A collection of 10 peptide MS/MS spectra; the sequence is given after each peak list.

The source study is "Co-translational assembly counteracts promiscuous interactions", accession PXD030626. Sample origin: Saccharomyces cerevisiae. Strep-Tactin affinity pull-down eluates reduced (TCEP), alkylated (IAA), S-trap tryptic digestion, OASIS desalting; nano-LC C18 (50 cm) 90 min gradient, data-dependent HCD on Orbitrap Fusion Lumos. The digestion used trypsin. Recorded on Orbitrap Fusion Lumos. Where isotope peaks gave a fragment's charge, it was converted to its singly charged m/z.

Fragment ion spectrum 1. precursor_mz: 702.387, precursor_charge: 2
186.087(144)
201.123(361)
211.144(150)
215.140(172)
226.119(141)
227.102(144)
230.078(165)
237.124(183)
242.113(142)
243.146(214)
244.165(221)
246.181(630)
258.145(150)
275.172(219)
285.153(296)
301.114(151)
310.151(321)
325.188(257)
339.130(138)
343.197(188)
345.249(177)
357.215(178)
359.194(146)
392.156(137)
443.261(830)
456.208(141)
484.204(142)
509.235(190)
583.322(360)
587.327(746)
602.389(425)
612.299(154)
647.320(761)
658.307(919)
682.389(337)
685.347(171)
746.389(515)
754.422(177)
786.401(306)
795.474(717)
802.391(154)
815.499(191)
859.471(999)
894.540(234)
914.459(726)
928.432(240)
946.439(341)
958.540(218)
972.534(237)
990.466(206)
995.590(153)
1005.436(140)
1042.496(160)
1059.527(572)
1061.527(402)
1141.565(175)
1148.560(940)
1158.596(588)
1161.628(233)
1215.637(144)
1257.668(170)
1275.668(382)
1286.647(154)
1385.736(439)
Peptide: KNW[Dioxidation]QNVGSLVVK
P(correct): 90%
Explained intensity: 25%
Bonds covered: 8 of 11
Measured neutral mass: 1402.759 Da
Peaks accounted for:
y2+	246.18
y3+	345.25
y6+	602.39
y8+	815.50
y10+	1161.63
y11+	1275.67
b2+	243.15
b6+	802.39
b8+	946.44
b9+	1059.53
b10+	1158.60
b11+	1257.67
b2-NH3+	226.12
b8-H2O+	928.43
b9-NH3+	1042.50
b10-NH3+	1141.57
internal GSL	258.15
internal VGSL	357.22

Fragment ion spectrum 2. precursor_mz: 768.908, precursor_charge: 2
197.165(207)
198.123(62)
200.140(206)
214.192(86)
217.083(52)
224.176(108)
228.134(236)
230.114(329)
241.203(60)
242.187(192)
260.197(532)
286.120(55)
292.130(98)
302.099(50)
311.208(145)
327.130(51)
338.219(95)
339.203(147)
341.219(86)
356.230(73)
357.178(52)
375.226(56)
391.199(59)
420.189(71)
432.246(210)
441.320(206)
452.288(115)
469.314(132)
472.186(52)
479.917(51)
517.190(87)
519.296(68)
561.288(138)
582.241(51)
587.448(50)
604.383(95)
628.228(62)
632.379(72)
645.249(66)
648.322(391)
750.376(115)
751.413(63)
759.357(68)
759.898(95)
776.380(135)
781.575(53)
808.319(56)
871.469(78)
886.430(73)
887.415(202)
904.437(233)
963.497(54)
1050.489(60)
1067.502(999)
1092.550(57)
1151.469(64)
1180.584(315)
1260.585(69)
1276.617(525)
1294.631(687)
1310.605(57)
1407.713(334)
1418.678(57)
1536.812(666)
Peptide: KLNIYQQSEGDLK as its M+1 isotope
P(correct): 99%
Explained intensity: 72%
Bonds covered: 11 of 12
Measured neutral mass: 1535.801 Da (M+1 peak)
Peaks accounted for:
y2+	260.20
y3+	375.23
y4+	432.25
y5+	561.29
y6+	648.32
y7+	776.38
y8+	904.44
y9+	1067.50
y10+	1180.58
y11+	1294.63
y12+	1407.71
b2+	242.19
b3+	356.23
b4+	469.31
b5+	632.38
b11+	1276.62
y7-NH3+	759.36
y8-H2O+	886.43
y8-NH3+	887.42
b2-H2O+	224.18
b3-H2O+	338.22
b3-NH3+	339.20
b4-NH3+	452.29
b7-NH3+	871.47
a2+	214.19
a4+	441.32
a5+	604.38
prec-NH3++	759.90
internal LN-CO	200.14
internal SE	217.08
internal LN	228.13
internal YQ	292.13
internal EGD	302.10
internal LNI	341.22
internal NIY	391.20
internal YQQ	420.19

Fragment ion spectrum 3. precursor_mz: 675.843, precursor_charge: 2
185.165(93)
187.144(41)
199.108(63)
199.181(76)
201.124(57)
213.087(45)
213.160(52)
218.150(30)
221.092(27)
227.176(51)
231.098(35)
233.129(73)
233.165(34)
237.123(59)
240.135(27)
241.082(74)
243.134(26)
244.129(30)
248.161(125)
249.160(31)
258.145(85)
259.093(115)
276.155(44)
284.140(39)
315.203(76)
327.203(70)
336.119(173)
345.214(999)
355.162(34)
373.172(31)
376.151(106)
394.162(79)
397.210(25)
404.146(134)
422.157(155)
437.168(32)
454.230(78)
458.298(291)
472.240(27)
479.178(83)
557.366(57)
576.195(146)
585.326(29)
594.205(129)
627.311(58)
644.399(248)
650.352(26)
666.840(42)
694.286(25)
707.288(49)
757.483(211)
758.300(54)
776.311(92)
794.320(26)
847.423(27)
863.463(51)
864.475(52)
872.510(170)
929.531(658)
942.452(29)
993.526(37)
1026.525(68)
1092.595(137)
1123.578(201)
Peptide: [Formyl]-ETYGDLSVLPTK
P(correct): 85%
Lower-ranked matches: something else, probability 15%
Explained intensity: 73%
Bonds covered: 9 of 11
Measured neutral mass: 1349.671 Da
Peaks accounted for:
y2+	248.16
y3+	345.21
y4+	458.30
y5+	557.37
y6+	644.40
y7+	757.48
y8+	872.51
y9+	929.53
y10+	1092.60
b2+	259.09
b3+	422.16
b4+	479.18
b5+	594.21
b6+	707.29
b7+	794.32
y3-H2O+	327.20
b2-H2O+	241.08
b3-H2O+	404.15
b5-H2O+	576.20
b7-H2O+	776.31
a2+	231.10
a3+	394.16
prec-H2O++	666.84
internal VL-CO	185.17
internal PT	199.11
internal LS	201.12
internal VL	213.16
internal YG	221.09
internal YGD	336.12
internal GDLS	373.17
internal TYGD	437.17

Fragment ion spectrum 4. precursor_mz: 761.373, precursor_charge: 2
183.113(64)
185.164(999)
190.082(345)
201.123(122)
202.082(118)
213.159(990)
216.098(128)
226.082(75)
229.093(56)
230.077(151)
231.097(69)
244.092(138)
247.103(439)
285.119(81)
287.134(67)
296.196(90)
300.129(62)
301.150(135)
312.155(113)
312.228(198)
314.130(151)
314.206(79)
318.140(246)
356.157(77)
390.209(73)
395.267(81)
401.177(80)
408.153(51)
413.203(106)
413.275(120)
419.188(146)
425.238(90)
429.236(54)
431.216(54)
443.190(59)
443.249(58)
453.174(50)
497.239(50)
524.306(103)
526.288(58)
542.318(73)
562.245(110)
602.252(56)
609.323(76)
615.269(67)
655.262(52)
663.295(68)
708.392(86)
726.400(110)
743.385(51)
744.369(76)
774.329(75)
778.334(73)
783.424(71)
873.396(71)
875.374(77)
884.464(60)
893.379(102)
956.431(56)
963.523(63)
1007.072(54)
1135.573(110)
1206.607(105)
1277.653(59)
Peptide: VIVTETTGTSNTAGGN
P(correct): 99%
Explained intensity: 66%
Bonds covered: 9 of 15
Measured neutral mass: 1520.731 Da
Peaks accounted for:
y2+	190.08
y3+	247.10
y4+	318.14
y5+	419.19
y9+	778.33
b2+	213.16
b3+	312.23
b4+	413.28
b5+	542.32
y3-H2O+	229.09
y3-NH3+	230.08
y4-H2O+	300.13
y5-H2O+	401.18
y7-H2O+	602.25
b4-H2O+	395.27
b5-H2O+	524.31
b7-H2O+	726.40
b8-H2O+	783.42
b9-H2O+	884.46
a2+	185.16
internal VT-H2O	183.11
internal VT	201.12
internal SN	202.08
internal NT	216.10
internal TE	231.10
internal NTA	287.13
internal IVT-H2O	296.20
internal IVT	314.21
internal VTET	431.22
internal IVTE	443.25

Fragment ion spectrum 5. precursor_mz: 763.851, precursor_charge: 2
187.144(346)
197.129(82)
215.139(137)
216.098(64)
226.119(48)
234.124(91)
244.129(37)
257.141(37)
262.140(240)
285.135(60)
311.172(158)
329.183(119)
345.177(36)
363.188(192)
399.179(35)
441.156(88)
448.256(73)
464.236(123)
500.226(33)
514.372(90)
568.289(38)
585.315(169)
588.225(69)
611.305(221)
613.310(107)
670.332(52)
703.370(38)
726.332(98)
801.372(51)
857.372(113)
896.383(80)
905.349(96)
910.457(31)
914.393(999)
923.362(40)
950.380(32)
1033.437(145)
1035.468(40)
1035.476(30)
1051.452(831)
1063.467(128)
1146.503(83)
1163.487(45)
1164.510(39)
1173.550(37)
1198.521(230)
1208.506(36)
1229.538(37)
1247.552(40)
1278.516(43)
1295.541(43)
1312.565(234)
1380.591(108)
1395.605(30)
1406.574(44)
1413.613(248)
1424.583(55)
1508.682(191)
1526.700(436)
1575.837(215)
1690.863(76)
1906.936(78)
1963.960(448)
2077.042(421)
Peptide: LTNFHGMDFTTDK
P(correct): 99%
Explained intensity: 72%
Bonds covered: 12 of 12
Measured neutral mass: 1525.687 Da
Peaks accounted for:
y2+	262.14
y3+	363.19
y4+	464.24
y5+	611.31
y6+	726.33
y7+	857.37
y8+	914.39
y9+	1051.45
y10+	1198.52
y11+	1312.57
y12+	1413.61
b2+	215.14
b3+	329.18
b5+	613.31
b6+	670.33
b7+	801.37
b9+	1063.47
b10+	1164.51
b12+	1380.59
y2-H2O+	244.13
y3-H2O+	345.18
y8-H2O+	896.38
y9-H2O+	1033.44
y11-NH3+	1295.54
y12-H2O+	1395.61
b2-H2O+	197.13
b3-H2O+	311.17
b10-H2O+	1146.50
b11-H2O+	1247.55
a2+	187.14
a5+	585.32
a9+	1035.48
prec+	1526.70
internal TN	216.10
internal FH-CO	257.14
internal FH	285.14
internal NFH	399.18
internal HGMD	441.16
internal TNFH	500.23

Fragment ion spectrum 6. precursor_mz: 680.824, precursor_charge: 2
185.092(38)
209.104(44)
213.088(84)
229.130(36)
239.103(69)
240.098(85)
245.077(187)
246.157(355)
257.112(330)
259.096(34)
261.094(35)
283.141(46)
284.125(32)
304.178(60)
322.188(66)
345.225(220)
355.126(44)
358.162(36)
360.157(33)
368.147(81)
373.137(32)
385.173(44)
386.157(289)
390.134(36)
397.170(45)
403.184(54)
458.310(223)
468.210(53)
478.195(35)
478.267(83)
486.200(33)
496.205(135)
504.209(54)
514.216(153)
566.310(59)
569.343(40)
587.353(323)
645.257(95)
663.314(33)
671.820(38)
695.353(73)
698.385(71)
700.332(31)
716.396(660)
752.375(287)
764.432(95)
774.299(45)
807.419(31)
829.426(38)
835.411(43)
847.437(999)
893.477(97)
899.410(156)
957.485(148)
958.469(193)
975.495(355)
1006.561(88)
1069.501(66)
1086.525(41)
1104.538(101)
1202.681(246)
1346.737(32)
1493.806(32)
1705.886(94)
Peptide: [Formyl]-LDEQMEELVAR
P(correct): 90%
Explained intensity: 70%
Bonds covered: 8 of 10
Measured neutral mass: 1359.633 Da
Peaks accounted for:
y2+	246.16
y3+	345.23
y4+	458.31
y5+	587.35
y6+	716.40
y7+	847.44
y8+	975.50
y9+	1104.54
b2+	257.11
b3+	386.16
b4+	514.22
b5+	645.26
b6+	774.30
y2-NH3+	229.13
y5-H2O+	569.34
y6-H2O+	698.39
y7-H2O+	829.43
y8-H2O+	957.49
y8-NH3+	958.47
y9-H2O+	1086.53
b2-H2O+	239.10
b3-H2O+	368.15
b4-H2O+	496.21
a3+	358.16
prec-H2O++	671.82
internal DE	245.08
internal EE	259.10
internal ME	261.09
internal DEQ-H2O	355.13
internal DEQ	373.14
internal MEE	390.13

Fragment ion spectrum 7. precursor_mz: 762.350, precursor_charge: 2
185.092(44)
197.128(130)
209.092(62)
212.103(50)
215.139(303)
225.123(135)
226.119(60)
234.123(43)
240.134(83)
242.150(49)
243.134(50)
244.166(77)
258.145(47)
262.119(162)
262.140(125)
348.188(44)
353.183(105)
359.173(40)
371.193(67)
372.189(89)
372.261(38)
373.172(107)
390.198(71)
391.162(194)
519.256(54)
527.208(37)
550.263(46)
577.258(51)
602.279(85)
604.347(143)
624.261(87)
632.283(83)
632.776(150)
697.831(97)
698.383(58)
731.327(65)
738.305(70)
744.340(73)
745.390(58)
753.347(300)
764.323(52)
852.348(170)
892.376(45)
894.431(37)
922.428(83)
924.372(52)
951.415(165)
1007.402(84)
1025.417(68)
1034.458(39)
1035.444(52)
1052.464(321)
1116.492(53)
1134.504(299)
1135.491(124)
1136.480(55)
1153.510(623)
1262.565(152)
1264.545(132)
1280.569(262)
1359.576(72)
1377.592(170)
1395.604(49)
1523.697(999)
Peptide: ELQTTVNNPDQDK and a sodium ion in place of a proton (+21.982 Da), position not fixed by the fragments
P(correct): 90%
Measured neutral mass: 1522.685 Da
Peaks accounted for:
y2+	262.14
y3+	390.20
y4+	527.21
y5+	624.26
y6+	738.31
y7+	852.35
y8+	951.42
y9+	1052.46
y10+	1153.51
y10++	577.26
y12++	697.83
b2+	243.13
b3+	371.19
b10+	1134.50
b11+	1262.57
b12+	1377.59
y3-H2O+	372.19
y3-NH3+	373.17
y9-H2O+	1034.46
y9-NH3+	1035.44
y10-H2O+	1135.49
y10-NH3+	1136.48
y11-NH3+	1264.55
y11-H2O++	632.28
y11-NH3++	632.78
b2-H2O+	225.12
b3-H2O+	353.18
b10-H2O+	1116.49
b12-H2O+	1359.58
a2+	215.14
prec-H2O++	753.35
prec+	1523.70
internal NP	212.10
internal LQ	242.15

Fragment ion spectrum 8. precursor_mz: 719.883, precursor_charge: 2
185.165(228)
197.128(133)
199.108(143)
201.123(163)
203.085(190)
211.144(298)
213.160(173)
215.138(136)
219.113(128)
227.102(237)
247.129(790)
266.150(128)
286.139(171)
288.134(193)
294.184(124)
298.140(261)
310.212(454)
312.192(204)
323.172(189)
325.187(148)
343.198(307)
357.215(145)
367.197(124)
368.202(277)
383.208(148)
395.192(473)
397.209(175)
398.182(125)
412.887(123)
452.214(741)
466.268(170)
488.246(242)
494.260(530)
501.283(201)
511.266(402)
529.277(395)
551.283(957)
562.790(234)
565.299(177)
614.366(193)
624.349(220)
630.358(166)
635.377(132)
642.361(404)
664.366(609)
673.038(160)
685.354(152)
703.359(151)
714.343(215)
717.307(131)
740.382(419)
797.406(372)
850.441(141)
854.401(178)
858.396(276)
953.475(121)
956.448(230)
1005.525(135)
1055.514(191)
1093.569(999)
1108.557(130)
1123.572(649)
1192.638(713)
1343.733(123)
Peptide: AGITWIGPPAEVID
P(correct): 90%
Explained intensity: 41%
Bonds covered: 6 of 13
Measured neutral mass: 1437.751 Da
Peaks accounted for:
y2+	247.13
y7+	740.38
y8+	797.41
b4+	343.20
b5+	529.28
b6+	642.36
b11+	1093.57
b12+	1192.64
b4-H2O+	325.19
b5-H2O+	511.27
b6-H2O+	624.35
a5+	501.28
a6+	614.37
internal PPA	266.15
internal PAE	298.14
internal GPPA	323.17
internal PPAE	395.19
internal PAEV	397.21
internal PPAEV	494.26

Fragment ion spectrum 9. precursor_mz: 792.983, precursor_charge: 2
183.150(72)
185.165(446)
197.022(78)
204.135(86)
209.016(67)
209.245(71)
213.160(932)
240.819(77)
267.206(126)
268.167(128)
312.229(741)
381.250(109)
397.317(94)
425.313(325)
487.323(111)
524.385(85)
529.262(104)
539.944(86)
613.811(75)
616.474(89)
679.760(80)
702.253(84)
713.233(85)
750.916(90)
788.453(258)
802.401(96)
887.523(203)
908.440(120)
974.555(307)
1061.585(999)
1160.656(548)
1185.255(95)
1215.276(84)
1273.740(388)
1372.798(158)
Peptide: LVVLVSSVTEANIIK
P(correct): 99%
Explained intensity: 75%
Bonds covered: 8 of 14
Measured neutral mass: 1583.951 Da
Peaks accounted for:
y4+	487.32
y7+	788.45
y8+	887.52
y9+	974.56
y10+	1061.59
y11+	1160.66
y12+	1273.74
y13+	1372.80
b2+	213.16
b3+	312.23
b4+	425.31
b5+	524.39
a2+	185.17
a4+	397.32

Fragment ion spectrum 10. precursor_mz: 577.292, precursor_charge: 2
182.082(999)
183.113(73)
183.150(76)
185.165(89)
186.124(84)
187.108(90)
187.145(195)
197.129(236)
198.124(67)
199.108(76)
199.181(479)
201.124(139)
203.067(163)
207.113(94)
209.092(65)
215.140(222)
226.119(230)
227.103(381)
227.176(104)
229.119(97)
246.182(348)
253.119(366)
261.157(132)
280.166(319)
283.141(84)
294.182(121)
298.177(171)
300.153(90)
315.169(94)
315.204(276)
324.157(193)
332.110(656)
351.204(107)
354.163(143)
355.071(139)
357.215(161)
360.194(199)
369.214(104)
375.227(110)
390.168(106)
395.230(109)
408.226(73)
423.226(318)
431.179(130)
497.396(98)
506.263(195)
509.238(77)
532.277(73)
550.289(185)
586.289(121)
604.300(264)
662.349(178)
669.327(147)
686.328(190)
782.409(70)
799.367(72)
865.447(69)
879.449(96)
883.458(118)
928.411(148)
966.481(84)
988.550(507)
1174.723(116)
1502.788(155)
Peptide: LTYPEPVTAY
P(correct): 99%
Explained intensity: 38%
Bonds covered: 5 of 9
Measured neutral mass: 1152.569 Da
Peaks accounted for:
y1+	182.08
y2+	253.12
y3+	354.16
y5+	550.29
b2+	215.14
b5+	604.30
y5-H2O+	532.28
b2-H2O+	197.13
b3-H2O+	360.19
b5-H2O+	586.29
b7-H2O+	782.41
b8-H2O+	883.46
a2+	187.15
internal PVT-H2O	280.17
internal PVT	298.18
internal PEP	324.16
internal PVTA	369.21
internal YPE	390.17
internal PEPV	423.23